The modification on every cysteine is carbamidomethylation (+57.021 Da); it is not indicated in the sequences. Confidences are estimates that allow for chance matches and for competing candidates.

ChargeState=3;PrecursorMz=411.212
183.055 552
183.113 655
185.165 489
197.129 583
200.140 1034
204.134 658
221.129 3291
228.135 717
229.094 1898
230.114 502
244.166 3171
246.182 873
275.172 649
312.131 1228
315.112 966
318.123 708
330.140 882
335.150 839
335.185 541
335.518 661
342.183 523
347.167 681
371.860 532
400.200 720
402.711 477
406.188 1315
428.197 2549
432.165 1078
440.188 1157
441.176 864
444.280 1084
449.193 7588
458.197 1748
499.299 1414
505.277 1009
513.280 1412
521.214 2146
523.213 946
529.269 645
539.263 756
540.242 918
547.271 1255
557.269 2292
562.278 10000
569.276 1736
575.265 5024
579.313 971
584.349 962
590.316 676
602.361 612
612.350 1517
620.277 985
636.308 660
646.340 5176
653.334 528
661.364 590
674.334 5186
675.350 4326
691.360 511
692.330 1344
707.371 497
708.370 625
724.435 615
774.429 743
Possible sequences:
* NNTQVLINCR [0.99]
Modified residues: only the fixed ones
Elemental formula: C49H86N18O17S
Calculated monoisotopic mass: 1230.6139 Da
Bond coverage: 7 of 9
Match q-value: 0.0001
From protein: Small nuclear ribonucleoprotein Sm D2 (SNRPD2, P62316)
Residues: 38-47
Observed mass: 1230.614 Da
Assigned peaks:
y2 335.150
y3 449.193
y4 562.278
y6 774.429
y8^3 335.185
b2 229.094
b3 330.140
b4 458.197
b5 557.269
y2-17 318.123
y3-17 432.165
b3-18 312.131
b4-18 440.188
b4-17 441.176
b5-18 539.263
b5-17 540.242
b6-17 653.334
a5 529.269
y8^3 iso1 335.518

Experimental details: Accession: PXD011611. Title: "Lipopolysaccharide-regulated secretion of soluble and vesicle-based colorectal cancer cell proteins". organism=Homo sapiens. Recorded for this sample: health: colorectal cancer. Protein digestion was performed with trypsin. Instrument and fragmentation method: Q Exactive, HCD.